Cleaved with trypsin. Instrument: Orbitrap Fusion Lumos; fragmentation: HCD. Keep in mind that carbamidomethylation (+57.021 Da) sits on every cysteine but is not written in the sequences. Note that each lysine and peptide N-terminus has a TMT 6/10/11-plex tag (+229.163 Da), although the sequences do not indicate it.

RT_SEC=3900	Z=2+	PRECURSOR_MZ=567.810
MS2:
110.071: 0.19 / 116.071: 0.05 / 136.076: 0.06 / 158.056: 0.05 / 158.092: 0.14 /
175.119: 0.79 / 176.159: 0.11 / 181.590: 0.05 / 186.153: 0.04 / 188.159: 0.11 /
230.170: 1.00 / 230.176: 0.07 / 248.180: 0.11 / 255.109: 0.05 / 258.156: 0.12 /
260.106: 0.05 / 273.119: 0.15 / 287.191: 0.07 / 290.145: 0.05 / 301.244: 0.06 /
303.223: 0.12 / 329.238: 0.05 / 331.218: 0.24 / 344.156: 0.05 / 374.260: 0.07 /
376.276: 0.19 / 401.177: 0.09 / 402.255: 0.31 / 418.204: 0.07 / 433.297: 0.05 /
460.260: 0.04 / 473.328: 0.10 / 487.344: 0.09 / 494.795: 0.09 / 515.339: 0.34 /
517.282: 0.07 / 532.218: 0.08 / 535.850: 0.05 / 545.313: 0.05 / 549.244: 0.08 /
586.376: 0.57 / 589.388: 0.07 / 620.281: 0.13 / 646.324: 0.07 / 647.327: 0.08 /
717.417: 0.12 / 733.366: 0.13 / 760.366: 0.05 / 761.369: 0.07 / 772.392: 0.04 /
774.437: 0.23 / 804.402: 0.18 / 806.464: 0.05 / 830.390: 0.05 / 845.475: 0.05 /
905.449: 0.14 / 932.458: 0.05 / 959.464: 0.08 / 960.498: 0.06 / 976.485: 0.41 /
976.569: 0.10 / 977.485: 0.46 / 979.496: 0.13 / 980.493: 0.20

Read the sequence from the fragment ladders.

The neutral mass calculated from the precursor m/z 567.810 and charge 2+ is 1133.605 Da.

y series | from C-terminus | start H2O + H+ (19.018):
y1 175.119: +156.101 = R
y2 290.145: +115.026 = D
y? 418.204: +128.059 = a gap that may be Q, or A + G (this step gives no order)
y? 549.244: +131.040 = M
y? 620.281: +71.037 = A
y? 733.366: +113.085 = L/I
y? 804.402: +71.036 = A
Subtracting the last y ion from MH+: 330.21 = T with the terminal +229.16

Stepping through the b ions from the N-terminus, beginning from a proton (1.007):
b1 331.218: +330.211 = T with the terminal +229.16
b2 402.255: +71.037 = A
b3 515.339: +113.084 = L/I
b4 586.376: +71.037 = A
b5 717.417: +131.041 = M
b6 774.437: +57.020 = G
b7 845.475: +71.038 = A
b8 960.498: +115.023 = D
Beyond the last b ion, up to the whole peptide (MH+, less water): 156.10 = R

The matched sequence, TALAMGADR, has a theoretical mass of 1133.607 Da. Telling L from I takes more than these masses.

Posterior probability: 0.99
Ions assigned: 158.09 -> y1-NH3, 175.12 -> y1, 230.17 -> whole tag, 260.11 -> internal-AMG, 273.12 -> y2-NH3, 290.15 -> y2, 303.22 -> a1, 331.22 -> b1, 344.16 -> y3-NH3, 374.26 -> a2, 401.18 -> y4-NH3, 402.26 -> b2, 418.20 -> y4, 487.34 -> a3, 515.34 -> b3, 532.22 -> y5-NH3, 549.24 -> y5, 586.38 -> b4, 620.28 -> y6, 717.42 -> b5, 733.37 -> y7, 774.44 -> b6, 804.40 -> y8, 845.48 -> b7, 960.50 -> b8